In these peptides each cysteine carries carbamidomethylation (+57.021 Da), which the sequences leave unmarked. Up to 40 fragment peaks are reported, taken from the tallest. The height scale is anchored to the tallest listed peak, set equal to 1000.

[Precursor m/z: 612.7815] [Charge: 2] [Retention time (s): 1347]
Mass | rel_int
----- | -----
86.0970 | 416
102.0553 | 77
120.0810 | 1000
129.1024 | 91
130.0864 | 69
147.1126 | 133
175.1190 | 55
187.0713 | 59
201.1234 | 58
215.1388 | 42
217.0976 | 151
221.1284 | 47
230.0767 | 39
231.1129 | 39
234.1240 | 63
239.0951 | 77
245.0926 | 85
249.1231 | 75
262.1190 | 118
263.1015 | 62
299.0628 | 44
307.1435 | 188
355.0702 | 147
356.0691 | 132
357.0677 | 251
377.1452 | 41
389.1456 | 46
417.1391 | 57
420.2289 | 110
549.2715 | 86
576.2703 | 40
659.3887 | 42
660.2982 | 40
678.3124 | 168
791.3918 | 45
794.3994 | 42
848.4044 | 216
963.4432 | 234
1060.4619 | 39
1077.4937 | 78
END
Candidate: FNDGLEELCK (firm)
Modified residues: only the fixed ones; Chemical formula: C52H81N13O19S; Monoisotopic mass: 1223.5492 Da; Precursor mass error: -0.6 ppm; Bonds covered: 9 of 9; Species: Homo sapiens
Peak annotations: 86.0970 imm L/I, 102.0553 imm E, 120.0810 imm F, 129.1024 y_1-H2O, 130.0864 y_1-NH3, 147.1126 y_1, 230.0767 int. ND, 234.1240 a_2, 245.0926 b_2-NH3, 262.1190 b_2, 307.1435 y_2, 377.1452 b_3, 417.1391 b_4-NH3, 420.2289 y_3, 549.2715 y_4, 660.2982 y_5-H2O, 678.3124 y_5, 791.3918 y_6, 963.4432 y_8, 1060.4619 y_9-NH3, 1077.4937 y_9

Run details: The biological material was derived from Homo sapiens. Method used for fragmentation: HCD.